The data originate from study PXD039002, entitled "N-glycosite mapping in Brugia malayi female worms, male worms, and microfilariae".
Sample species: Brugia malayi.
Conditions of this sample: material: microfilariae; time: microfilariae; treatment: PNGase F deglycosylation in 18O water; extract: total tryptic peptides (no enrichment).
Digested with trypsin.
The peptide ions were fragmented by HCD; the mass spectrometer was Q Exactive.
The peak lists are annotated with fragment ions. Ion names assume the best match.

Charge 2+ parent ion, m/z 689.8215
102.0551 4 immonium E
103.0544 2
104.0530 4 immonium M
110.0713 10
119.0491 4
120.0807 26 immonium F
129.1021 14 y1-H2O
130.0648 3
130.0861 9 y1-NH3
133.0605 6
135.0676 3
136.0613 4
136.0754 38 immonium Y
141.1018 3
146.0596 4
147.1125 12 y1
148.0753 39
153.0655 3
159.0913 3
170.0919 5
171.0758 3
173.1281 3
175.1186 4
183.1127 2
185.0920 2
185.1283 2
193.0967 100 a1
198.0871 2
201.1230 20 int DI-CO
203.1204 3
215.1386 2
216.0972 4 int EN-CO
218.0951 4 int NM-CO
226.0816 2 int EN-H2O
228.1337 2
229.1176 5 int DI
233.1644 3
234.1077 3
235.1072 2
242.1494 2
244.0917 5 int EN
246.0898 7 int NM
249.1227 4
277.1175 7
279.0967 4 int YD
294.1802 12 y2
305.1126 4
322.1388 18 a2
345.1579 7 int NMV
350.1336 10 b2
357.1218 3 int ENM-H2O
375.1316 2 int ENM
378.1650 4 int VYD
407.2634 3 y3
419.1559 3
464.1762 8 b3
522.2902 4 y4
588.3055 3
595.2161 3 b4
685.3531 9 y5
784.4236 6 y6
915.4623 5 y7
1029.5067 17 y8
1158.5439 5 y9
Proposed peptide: [Carbamidomethyl]-YENMVYDIFK
Reliability: probable
PTMs: carbamidomethylation on the N-terminus | Calculated mass: 1377.6275 Da | Precursor mass error: +0.7 ppm | Explained intensity: 72% | From protein: Bm10631 (17DIII, Q71TT6) | Measured neutral mass: 1377.628 Da | Residues whose order the peaks leave open: none